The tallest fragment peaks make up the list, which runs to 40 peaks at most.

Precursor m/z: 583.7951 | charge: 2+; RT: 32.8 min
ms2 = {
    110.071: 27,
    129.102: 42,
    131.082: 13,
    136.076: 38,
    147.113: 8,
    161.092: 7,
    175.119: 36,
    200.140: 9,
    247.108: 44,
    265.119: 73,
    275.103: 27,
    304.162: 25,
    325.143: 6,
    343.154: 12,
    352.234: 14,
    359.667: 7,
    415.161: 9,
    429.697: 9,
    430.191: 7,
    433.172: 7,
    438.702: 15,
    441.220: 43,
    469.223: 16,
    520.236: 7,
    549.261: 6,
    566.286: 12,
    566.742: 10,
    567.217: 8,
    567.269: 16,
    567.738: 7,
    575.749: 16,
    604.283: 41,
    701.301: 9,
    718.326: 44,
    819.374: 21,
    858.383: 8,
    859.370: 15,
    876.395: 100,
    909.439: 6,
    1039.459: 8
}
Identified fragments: y1 147.113 | y1-H2O 129.102 | a2 161.092 | immonium H 110.071
What it could be:
1. STSDIHIEHK	very low, 25%
2. KAGC[Carbamidomethyl]QVVTM[Oxidation]R picked at isotope +1	very low, 15%
Observed mass: 1165.576 Da

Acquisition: The protease used was trypsin. The peptide ions were fragmented by HCD; the mass spectrometer was Orbitrap Exploris 480.